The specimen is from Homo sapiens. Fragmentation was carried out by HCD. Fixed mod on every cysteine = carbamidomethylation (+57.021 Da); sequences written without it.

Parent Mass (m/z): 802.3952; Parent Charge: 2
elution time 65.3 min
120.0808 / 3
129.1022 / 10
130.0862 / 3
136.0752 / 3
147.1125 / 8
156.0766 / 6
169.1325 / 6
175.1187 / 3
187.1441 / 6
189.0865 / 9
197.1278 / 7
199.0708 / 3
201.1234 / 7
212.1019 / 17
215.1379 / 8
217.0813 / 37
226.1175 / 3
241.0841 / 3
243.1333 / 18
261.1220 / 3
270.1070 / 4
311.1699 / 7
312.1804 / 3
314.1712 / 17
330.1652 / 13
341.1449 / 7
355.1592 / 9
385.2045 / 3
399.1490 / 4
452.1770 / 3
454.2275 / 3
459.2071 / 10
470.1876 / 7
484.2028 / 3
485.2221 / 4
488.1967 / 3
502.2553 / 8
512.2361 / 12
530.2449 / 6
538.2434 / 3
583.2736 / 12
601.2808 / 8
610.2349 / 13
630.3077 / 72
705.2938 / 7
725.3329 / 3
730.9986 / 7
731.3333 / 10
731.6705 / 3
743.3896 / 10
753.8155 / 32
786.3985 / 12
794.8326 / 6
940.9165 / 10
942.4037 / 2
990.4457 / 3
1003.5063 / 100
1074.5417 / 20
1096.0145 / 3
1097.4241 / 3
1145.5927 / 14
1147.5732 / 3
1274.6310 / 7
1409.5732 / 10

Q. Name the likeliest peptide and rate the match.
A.
#1 SELEAAPYLPQEEK, almost certain, 99%

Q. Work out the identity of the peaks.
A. y_8 (1003.5063), y_5 (630.3077), b_2 (217.0813), y_9 (1074.5417), internal EL (243.1333), internal LEA (314.1712), b_3 (330.1652), b_6-H2O (583.2736), b_5-H2O (512.2361), y_1-H2O (129.1022), y_6 (743.3896), b_4 (459.2071), a_2 (189.0865), internal PQE (355.1592), y_8 2+ (502.2553), y_1 (147.1125), b_6 (601.2808), internal EL-CO (215.1379), y_11 (1274.6310), b_5 (530.2449), internal PQ (226.1175), internal LEAA (385.2045), y_1-NH3 (130.0862), b_2-H2O (199.0708), internal PQEE (484.2028), internal PY (261.1220), immonium Y (136.0752)

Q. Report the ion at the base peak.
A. At m/z 1003.5063 the ion is y_8, which denotes the last 8 residues (PYLPQEEK), charge 1+.

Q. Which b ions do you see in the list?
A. b2, b3, b4, b5 and b6.

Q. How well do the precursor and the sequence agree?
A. -1.2 ppm, based on a calculated m/z of 802.3961.